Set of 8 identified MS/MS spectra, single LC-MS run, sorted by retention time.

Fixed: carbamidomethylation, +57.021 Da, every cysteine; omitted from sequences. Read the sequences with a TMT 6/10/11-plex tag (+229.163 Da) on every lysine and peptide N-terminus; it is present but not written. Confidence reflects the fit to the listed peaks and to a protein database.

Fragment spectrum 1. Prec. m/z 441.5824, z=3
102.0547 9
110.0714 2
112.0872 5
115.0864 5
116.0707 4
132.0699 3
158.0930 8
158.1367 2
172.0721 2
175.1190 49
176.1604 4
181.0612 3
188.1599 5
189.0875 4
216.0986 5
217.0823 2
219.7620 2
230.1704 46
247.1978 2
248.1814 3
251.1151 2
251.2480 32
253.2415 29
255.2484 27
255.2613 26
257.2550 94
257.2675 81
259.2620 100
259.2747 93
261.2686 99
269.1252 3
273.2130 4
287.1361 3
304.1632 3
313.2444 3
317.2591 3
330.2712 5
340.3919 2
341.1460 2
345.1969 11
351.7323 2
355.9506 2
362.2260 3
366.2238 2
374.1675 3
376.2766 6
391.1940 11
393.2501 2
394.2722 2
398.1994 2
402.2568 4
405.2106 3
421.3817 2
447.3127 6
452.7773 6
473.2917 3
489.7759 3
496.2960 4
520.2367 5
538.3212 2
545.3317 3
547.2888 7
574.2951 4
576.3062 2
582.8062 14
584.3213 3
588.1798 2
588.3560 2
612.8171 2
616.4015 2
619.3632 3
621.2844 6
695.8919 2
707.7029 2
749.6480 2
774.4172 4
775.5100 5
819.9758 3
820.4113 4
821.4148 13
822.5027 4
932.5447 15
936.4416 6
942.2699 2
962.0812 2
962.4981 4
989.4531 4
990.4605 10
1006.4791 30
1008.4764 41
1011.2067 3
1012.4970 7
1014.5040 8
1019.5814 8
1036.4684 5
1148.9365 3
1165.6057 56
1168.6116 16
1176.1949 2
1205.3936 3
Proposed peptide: DKTESER
Confidence in the match: 90%
Elemental formula: C49[13C]8H97N13[15N]2O20
Theoretical neutral mass: 1321.7243 Da
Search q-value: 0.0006
From protein: Cadherin domain-containing protein (MGAL_10B071364, A0A8B6GGN1)
Peak annotations:
102.0547 → E immonium
112.0872 → R-NH3 immonium
158.0930 → y1-NH3+
175.1190 → y1+
230.1704 → cleaved tag
287.1361 → y2-NH3+
304.1632 → y2+
345.1969 → b1+
351.7323 → b2++
374.1675 → y3-NH3+
391.1940 → y3+
393.2501 → b3-H2O++
402.2568 → b3++
489.7759 → y6++
520.2367 → y4+
621.2844 → y5+
775.5100 → a3+
932.5447 → b4+
1019.5814 → b5+

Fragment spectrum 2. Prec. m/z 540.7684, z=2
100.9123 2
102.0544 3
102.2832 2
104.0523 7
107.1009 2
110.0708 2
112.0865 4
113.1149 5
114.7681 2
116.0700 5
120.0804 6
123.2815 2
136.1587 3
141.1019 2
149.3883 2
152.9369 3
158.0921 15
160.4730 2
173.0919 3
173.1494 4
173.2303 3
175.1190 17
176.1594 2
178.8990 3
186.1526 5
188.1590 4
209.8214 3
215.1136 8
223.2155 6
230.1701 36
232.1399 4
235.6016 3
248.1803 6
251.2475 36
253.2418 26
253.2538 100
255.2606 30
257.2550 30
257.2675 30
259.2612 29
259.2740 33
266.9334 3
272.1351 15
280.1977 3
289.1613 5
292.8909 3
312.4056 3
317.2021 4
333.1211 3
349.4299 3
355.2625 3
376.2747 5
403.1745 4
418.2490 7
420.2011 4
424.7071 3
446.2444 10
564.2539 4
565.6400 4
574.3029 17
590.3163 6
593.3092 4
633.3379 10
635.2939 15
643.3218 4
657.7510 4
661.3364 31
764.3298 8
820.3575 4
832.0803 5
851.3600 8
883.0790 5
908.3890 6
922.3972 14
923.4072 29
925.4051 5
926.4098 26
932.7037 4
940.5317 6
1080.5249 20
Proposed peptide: SEAGSMGGR
Confidence in the match: 99%
Elemental formula: C39[13C]4H74N13[15N]O16S
Theoretical neutral mass: 1079.5232 Da
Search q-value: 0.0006
From protein: Pre-mRNA 3'-end-processing factor FIP1 (MGAL_10B076535, A0A8B6BW02)
Peak annotations:
102.0544 → E immonium
104.0523 → M immonium
112.0865 → R-NH3 immonium
158.0921 → y1-NH3+
175.1190 → y1+
215.1136 → y2-NH3+
230.1701 → cleaved tag
232.1399 → y2+
272.1351 → y3-NH3+
289.1613 → y3+
317.2021 → b1+
333.1211 → GSMG internal
403.1745 → y4-NH3+
418.2490 → a2+
420.2011 → y4+
446.2444 → b2+
564.2539 → y6+
574.3029 → b4+
633.3379 → a5+
635.2939 → y7+
643.3218 → b5-H2O+
661.3364 → b5+
764.3298 → y8+
1080.5249 → precursor+

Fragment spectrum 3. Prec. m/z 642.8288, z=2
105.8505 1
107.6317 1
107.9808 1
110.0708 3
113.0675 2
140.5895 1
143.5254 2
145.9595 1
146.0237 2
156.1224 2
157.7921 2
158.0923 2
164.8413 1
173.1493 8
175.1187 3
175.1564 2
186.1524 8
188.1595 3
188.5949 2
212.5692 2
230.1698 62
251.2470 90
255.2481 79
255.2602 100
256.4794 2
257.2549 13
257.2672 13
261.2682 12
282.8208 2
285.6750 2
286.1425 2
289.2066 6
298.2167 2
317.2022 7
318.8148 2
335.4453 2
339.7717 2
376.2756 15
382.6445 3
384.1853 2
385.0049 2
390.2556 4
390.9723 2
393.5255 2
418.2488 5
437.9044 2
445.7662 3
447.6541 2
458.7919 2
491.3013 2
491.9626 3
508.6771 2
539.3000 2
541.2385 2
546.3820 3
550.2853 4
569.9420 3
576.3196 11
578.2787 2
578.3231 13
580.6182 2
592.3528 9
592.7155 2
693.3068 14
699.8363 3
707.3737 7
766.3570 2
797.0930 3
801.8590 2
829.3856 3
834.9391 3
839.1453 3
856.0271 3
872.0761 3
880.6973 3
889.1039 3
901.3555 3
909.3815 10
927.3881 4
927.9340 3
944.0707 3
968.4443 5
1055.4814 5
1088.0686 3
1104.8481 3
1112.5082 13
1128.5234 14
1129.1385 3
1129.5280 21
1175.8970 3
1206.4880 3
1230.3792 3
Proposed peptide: STCDTDK
Confidence in the match: 90%
Elemental formula: C46[13C]8H91N11[15N]2O20S
Theoretical neutral mass: 1283.6433 Da
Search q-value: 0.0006
From protein: Glutathione S-transferase omega (MGAL_10B061741, A0A8B6GQW2)
Peak annotations:
230.1698 → cleaved tag
289.2066 → a1+
317.2022 → b1+
376.2756 → y1+
390.2556 → a2+
418.2488 → b2+
491.3013 → y2+
550.2853 → a3+
578.2787 → b3+
592.3528 → y3+
693.3068 → b4+
707.3737 → y4+
909.3815 → b6+
968.4443 → y6+

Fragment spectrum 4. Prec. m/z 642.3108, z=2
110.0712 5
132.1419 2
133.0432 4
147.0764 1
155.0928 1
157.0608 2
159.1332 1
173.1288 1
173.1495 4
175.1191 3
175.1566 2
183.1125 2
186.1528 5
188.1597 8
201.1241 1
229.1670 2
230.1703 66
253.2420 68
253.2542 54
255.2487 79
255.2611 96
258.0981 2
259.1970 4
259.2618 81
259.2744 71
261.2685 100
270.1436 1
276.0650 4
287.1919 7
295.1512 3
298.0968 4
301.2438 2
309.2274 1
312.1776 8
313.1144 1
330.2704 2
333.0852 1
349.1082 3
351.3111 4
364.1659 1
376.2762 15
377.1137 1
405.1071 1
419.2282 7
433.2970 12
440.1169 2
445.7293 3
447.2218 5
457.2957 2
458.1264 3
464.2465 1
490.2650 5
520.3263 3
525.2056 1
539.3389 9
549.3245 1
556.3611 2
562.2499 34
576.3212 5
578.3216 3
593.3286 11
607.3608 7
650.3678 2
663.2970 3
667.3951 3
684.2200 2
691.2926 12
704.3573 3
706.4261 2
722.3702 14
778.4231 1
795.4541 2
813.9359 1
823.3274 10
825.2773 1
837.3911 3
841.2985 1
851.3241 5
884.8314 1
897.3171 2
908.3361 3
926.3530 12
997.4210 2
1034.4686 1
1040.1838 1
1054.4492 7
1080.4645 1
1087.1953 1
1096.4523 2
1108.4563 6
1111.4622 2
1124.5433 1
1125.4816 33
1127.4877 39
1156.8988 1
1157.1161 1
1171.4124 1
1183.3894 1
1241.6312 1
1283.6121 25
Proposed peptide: GCDECGK
Confidence in the match: 90%
Elemental formula: C45[13C]8H88N12[15N]2O18S2
Theoretical neutral mass: 1282.6052 Da
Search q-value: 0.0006
From protein: EGF-like domain-containing protein (MGAL_10B091762, A0A8B6FPC9)
Peak annotations:
133.0432 → C(cam) immonium
230.1703 → cleaved tag
259.1970 → a1+
287.1919 → b1+
376.2762 → y1+
419.2282 → a2+
433.2970 → y2+
447.2218 → b2+
562.2499 → b3+
593.3286 → y3+
663.2970 → a4+
691.2926 → b4+
704.3573 → y4-H2O+
722.3702 → y4+
823.3274 → a5+
837.3911 → y5+
851.3241 → b5+
908.3361 → b6+
997.4210 → y6+
1283.6121 → precursor+

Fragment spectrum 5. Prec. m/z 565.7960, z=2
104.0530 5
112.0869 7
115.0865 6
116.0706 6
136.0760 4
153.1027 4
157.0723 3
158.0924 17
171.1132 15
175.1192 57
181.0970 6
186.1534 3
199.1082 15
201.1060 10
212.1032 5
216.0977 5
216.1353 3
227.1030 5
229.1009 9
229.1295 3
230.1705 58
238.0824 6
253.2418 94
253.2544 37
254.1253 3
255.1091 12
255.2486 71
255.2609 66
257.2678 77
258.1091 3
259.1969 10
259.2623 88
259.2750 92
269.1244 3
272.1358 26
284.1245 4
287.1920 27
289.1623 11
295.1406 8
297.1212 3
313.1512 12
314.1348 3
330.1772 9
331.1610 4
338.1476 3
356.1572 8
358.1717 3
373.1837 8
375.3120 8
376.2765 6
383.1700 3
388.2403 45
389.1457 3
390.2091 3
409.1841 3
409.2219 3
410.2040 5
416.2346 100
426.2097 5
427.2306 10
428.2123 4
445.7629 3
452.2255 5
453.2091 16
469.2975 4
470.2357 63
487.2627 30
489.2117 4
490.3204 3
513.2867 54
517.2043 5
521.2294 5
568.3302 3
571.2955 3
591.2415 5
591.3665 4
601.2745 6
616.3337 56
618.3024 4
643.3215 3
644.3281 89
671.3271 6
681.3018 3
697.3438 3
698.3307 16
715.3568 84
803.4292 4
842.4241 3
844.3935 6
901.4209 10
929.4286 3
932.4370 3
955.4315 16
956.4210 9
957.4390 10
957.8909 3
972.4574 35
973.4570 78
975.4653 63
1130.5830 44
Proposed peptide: GEPMPTNR
Confidence in the match: 99%
Elemental formula: C44[13C]4H80N13[15N]O15S
Theoretical neutral mass: 1129.5753 Da
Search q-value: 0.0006
From protein: Uncharacterized protein (MGAL_10B026695, A0A8B6EWP1)
Peak annotations:
104.0530 → M immonium
112.0869 → R-NH3 immonium
158.0924 → y1-NH3+
175.1192 → y1+
230.1705 → cleaved tag
259.1969 → a1+
272.1358 → y2-NH3+
287.1920 → b1+
289.1623 → y2+
295.1406 → PTN-H2O internal
313.1512 → PTN internal
373.1837 → y3-NH3+
388.2403 → a2+
390.2091 → y3+
416.2346 → b2+
470.2357 → y4-NH3+
487.2627 → y4+
513.2867 → b3+
601.2745 → y5-NH3+
616.3337 → a4+
618.3024 → y5+
644.3281 → b4+
697.3438 → y6-H2O+
698.3307 → y6-NH3+
715.3568 → y6+
842.4241 → b6+
844.3935 → y7+
1130.5830 → precursor+

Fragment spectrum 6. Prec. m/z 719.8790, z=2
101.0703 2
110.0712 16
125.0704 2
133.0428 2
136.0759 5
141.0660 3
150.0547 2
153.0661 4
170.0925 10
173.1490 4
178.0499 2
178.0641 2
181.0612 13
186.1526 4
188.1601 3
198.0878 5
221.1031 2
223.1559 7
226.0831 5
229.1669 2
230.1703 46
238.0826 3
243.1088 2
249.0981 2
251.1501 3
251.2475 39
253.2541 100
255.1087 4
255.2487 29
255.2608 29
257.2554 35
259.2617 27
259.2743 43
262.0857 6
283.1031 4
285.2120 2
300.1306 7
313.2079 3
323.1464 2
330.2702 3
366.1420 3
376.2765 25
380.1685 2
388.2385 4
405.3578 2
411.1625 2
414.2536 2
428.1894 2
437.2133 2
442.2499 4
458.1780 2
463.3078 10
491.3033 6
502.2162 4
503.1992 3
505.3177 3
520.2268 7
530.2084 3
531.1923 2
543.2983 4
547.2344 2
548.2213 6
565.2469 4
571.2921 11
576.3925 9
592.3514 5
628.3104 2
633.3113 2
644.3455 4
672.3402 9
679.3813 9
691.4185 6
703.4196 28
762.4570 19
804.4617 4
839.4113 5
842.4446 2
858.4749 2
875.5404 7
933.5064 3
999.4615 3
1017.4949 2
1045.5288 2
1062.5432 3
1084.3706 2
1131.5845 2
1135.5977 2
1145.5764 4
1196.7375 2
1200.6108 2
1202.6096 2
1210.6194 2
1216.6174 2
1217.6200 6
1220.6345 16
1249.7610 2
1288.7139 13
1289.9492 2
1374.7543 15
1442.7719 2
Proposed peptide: M[Oxidation]EETPTEK
Confidence in the match: 90%
Elemental formula: C55[13C]8H105N11[15N]2O22S
Theoretical neutral mass: 1437.7427 Da
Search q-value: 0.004
From protein: 26S proteasome regulatory subunit N2 (MGAL_10B062801, A0A8B6GSK5)
Peak annotations:
230.1703 → cleaved tag
376.2765 → y1+
442.2499 → b2-CH4SO+
505.3177 → y2+
571.2921 → b3-CH4SO+
672.3402 → b4-CH4SO+
703.4196 → y4+
804.4617 → y5+
933.5064 → y6+
1045.5288 → y7-NH3+
1062.5432 → y7+

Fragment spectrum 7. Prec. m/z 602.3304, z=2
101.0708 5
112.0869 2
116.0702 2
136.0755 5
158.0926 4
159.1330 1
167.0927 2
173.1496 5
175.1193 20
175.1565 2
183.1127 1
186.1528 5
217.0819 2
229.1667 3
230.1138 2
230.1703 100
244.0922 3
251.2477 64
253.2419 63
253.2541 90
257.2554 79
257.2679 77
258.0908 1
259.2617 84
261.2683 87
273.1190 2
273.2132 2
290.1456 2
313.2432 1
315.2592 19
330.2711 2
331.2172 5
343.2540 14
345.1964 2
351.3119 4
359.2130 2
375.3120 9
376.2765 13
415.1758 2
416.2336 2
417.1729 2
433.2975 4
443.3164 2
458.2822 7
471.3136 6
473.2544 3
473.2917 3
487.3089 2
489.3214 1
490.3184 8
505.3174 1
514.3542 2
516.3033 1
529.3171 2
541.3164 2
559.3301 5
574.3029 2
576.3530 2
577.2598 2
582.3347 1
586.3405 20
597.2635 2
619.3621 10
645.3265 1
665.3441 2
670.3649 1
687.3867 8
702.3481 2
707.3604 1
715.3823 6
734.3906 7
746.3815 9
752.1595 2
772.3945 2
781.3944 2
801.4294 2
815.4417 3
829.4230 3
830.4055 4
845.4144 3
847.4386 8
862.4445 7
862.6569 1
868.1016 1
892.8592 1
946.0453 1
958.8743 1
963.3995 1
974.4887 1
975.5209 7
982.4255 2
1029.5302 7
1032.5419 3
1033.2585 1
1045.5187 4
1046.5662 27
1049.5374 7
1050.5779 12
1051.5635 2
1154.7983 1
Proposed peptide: IDTQQVDR
Confidence in the match: 90%
Elemental formula: C47[13C]4H87N14[15N]O18
Theoretical neutral mass: 1202.6458 Da
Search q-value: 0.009
From protein: Pericentriolar material 1 protein (MGAL_10B075933, A0A8B6DK06)
Peak annotations:
101.0708 → Q immonium
112.0869 → R-NH3 immonium
158.0926 → y1-NH3+
175.1193 → y1+
230.1703 → cleaved tag
273.1190 → y2-NH3+
290.1456 → y2+
315.2592 → a1+
343.2540 → b1+
458.2822 → b2+
541.3164 → b3-H2O+
559.3301 → b3+
645.3265 → y5+
670.3649 → b4-NH3+
687.3867 → b4+
746.3815 → y6+
815.4417 → b5+
1029.5302 → b7+

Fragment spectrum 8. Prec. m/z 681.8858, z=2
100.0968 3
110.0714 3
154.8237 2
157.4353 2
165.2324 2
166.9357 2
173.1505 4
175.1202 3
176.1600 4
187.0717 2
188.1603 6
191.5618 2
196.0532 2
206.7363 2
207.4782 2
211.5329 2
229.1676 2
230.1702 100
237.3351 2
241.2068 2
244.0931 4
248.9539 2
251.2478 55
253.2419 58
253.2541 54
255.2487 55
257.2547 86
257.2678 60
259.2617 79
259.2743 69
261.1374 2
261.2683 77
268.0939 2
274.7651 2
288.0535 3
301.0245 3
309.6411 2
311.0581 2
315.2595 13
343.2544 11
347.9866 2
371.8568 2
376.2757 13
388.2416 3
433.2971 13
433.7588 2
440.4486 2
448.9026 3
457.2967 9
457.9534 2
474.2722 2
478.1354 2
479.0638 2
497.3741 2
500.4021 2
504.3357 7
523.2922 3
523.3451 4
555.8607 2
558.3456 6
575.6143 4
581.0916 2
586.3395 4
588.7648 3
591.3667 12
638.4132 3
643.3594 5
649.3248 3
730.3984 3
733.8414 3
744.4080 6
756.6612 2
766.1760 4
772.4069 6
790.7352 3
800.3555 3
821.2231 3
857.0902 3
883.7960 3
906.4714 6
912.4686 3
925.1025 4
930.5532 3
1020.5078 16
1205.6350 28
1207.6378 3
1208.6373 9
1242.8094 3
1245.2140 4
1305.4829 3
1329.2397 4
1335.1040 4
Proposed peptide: INEGESAGK
Confidence in the match: 90%
Elemental formula: C52[13C]8H101N13[15N]2O20
Theoretical neutral mass: 1361.7556 Da
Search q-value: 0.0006
From protein: cellulase (MGAL_10B058072, A0A8B6CAT4)
Peak annotations:
230.1702 → cleaved tag
315.2595 → a1+
343.2544 → b1+
376.2757 → y1+
433.2971 → y2+
457.2967 → b2+
504.3357 → y3+
558.3456 → a3+
586.3395 → b3+
591.3667 → y4+
643.3594 → b4+
744.4080 → a5+
772.4069 → b5+
906.4714 → y7+
912.4686 → b7-H2O+
1020.5078 → y8+

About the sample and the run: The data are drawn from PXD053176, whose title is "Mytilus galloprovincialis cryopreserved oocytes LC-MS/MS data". The sample analysed here came from Mytilus galloprovincialis. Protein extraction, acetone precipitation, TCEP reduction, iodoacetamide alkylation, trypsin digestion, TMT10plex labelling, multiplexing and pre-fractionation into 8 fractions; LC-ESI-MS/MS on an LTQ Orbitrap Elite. Conditions of this sample: material: oocytes; multiplexed conditions: seawater control, DMSO 1.5 M, ethylene glycol 1.5 M, each cryoprotectant with flash freezing or monitored slow freezing; fraction: 2. Digestion of the proteins employed trypsin. Measurements were performed with LTQ Orbitrap Elite as the instrument.